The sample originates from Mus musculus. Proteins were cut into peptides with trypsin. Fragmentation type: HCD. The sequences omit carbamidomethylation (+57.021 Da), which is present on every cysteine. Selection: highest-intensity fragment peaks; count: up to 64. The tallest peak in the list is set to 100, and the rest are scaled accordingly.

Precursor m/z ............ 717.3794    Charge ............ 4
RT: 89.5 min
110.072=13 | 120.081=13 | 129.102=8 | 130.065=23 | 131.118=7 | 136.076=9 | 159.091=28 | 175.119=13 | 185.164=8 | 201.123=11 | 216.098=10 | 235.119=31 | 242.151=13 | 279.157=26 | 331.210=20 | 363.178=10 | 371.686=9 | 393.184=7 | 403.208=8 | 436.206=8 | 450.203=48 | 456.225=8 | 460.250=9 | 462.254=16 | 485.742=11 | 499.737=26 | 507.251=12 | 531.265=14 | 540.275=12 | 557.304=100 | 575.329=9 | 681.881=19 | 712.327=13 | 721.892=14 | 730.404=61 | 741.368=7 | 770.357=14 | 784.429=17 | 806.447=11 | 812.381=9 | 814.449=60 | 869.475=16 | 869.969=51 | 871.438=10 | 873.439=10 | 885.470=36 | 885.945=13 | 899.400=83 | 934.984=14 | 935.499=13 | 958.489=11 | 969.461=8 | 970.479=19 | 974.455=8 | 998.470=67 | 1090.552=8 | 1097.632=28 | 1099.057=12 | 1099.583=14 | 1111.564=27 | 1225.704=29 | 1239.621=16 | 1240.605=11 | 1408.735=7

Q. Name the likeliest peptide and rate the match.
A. SPNREWEVLQPAPHQVITNLPEGVR
Confidence: very high, 99%

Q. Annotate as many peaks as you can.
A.
y1	175.119
y3	331.210
y4	460.250
y5	557.304
y5^2	279.157
y7	784.429
y8	885.470
y10	1097.632
y11	1225.704
y12^2	681.881
y13^2	730.404
y15^2	814.449
b6	770.357
b7	899.400
b7^2	450.203
b8	998.470
b8^2	499.737
b9	1111.564
b10	1239.621
b16^2	934.984
b19^2	1099.057
y5-NH3	540.275
y13-NH3^2	721.892
y16-H2O^2	869.475
y16-NH3^2	869.969
b19-NH3^2	1090.552
a8	970.479
internal-TN	216.098
internal-PH	235.119
internal-LQ	242.151
internal-PHQ	363.178
internal-PAPH	403.208
internal-PAPHQ	531.265
internal-PHQVI	575.329
immonium H	110.072
immonium W	159.091

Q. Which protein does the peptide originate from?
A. Nuclear receptor corepressor 1 (Ncor1, Q60974), residues 1011 to 1035.

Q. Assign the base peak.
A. The peak at m/z 557.304 is the ion y5, which here means the last 5 residues (PEGVR), charge 1+.